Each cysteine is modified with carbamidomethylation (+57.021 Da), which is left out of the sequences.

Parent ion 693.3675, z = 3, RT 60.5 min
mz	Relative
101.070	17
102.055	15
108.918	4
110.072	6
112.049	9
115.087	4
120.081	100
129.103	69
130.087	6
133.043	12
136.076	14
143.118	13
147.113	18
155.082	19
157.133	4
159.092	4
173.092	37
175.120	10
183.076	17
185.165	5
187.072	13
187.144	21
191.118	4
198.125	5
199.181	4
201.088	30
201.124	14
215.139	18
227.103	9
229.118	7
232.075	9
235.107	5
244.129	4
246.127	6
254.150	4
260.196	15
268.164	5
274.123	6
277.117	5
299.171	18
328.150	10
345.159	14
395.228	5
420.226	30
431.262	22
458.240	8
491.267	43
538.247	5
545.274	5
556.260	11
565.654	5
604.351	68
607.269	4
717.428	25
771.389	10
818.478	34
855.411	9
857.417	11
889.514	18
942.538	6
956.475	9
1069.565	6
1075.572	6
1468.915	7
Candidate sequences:
  EAFSKPETIDAATLLACLK (0.99)
Monoisotopic mass: 2077.0765 Da
Precursor mass error: +2.0 ppm
Matched intensity: 74%
Protein: Oligopeptidase F (pepF, S5ZZB5)
Protein positions: 49-67
Neutral mass: 2077.081 Da
Residues whose order the peaks leave open: E1-A2, F3-I9, D10-A11
What each peak is:
a1 102.06
imm. F 120.08
y1-H2O 129.10
y1-NH3 130.09
imm. C(cam) 133.04
y1 147.11
a2 173.09
b2-H2O 183.08
int(DA) 187.07
int(TI-CO) 187.14
b2 201.09
int(ID-CO) 201.12
int(TI) 215.14
int(PE) 227.10
int(ID) 229.12
int(AC) 232.08
int(FS) 235.11
int(AAT) 244.13
int(CL-CO) 246.13
y2 260.20
int(CL) 274.12
int(PET) 328.15
int(LAC) 345.16
y3 420.23
int(LLAC) 458.24
y4 491.27
b5-H2O 545.27
int(PETID) 556.26
y5 604.35
y6 717.43
y7 818.48
y8 889.51
y9-H2O 942.54
y10 1075.57

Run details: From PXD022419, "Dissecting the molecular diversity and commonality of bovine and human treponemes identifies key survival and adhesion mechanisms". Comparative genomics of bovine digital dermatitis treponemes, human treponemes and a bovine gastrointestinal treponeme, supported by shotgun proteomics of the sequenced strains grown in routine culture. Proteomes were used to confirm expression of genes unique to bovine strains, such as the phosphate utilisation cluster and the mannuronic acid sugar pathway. Sample details: organism: Treponema pedis; material: cell pellet. Protease for the digest: trypsin. The measurements were made on Q Exactive.